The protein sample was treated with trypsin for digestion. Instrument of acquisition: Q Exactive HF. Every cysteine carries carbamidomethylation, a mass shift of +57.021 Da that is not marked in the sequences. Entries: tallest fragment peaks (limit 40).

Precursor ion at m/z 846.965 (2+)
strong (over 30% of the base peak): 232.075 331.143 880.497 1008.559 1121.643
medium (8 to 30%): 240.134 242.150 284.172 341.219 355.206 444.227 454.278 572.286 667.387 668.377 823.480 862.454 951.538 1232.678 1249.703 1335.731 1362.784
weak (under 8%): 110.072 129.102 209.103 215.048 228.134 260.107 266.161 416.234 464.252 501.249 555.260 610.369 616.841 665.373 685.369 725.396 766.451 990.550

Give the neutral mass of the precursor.
Mass (neutral) 1691.915 Da, computed as (m/z − 1.00728) × 2.

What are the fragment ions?
y2 +HK = 284.17, y3 +A = 355.21, y4 +V = 454.28, y6 +GV = 610.37, y7 +G = 667.39, y8 +V = 766.45, y9 +G = 823.48, y10 +G = 880.50, y11 +A = 951.54, y12 +G = 1008.56, y13 +I = 1121.64, y14 +Q = 1249.70, y15 +L = 1362.78, b2 +AC = 232.08, b3 +V = 331.14, b4 +L = 444.23, b5 +Q = 572.29, b6 +I = 685.37, y1-H2O = 129.10, y2-H2O = 266.16, y14-NH3 = 1232.68, y14-NH3²⁺ = 616.84, b5-NH3 = 555.26, a4 = 416.23, internal AH = 209.10, internal LQ = 242.15, internal CV = 260.11, internal VLQ = 341.22, internal CVLQ = 501.25, imm(H) = 110.07

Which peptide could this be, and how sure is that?
- ACVLQIGAGGVGGVVAHK (prob. 0.99)

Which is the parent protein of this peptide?
Saccharopine dehydrogenase (LYS1, A0AAI8QG28), residues 2 to 19.